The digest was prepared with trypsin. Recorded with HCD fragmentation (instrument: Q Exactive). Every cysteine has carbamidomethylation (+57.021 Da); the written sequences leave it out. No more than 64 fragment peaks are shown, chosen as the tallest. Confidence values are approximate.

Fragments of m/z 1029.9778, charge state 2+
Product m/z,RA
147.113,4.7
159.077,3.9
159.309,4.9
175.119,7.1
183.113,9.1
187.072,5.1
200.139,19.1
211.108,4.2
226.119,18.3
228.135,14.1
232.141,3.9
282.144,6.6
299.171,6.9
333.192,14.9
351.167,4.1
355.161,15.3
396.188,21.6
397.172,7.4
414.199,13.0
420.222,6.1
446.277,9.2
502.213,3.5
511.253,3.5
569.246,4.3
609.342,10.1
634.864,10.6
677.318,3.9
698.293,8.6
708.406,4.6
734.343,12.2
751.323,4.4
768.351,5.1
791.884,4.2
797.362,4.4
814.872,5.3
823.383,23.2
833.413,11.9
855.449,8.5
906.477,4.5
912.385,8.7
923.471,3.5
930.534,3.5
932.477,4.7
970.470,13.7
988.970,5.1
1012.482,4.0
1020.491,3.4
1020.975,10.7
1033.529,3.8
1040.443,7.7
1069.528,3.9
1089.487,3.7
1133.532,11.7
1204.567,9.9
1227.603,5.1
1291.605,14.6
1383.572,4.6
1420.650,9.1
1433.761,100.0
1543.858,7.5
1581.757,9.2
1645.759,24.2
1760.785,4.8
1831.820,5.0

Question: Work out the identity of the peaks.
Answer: 147.11 is y1, 333.19 is y2, 446.28 is y3, 609.34 is y4, 708.41 is y5, 855.45 is y6, 970.47 is y7, 1133.53 is y8, 1204.57 is y9, 1291.61 is y10, 1420.65 is y11, 1645.76 is y13, 823.38 is y13^2+, 1760.79 is y14, 1831.82 is y15, 228.14 is b2, 299.17 is b3, 414.20 is b4, 511.25 is b5, 768.35 is b7, 1089.49 is b10, 906.48 is y7-CH4SO, 1227.60 is y10-CH4SO, 1581.76 is y13-CH4SO, 814.87 is y13-NH3^2+, 211.11 is b2-NH3, 282.14 is b3-NH3, 396.19 is b4-H2O, 397.17 is b4-NH3, 751.32 is b7-NH3, 200.14 is a2, 1020.98 is precursor-H2O^2+, 159.08 is internal SA, 187.07 is internal AD, 226.12 is internal PQ, 355.16 is internal PQE

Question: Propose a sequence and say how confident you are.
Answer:
1) QVADPQESAYN(deam)M(ox)VYLWK (prob. 99%)

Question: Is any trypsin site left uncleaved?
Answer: No missed cleavages.

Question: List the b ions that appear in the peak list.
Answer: b2, b3, b4, b5, b7 and b10.

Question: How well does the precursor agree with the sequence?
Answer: With a calculated m/z of 1029.9775, the error comes to +0.3 ppm.

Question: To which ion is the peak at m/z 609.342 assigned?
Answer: The identity of the m/z 609.342 peak is y4: the last 4 residues (YLWK), charge 1+.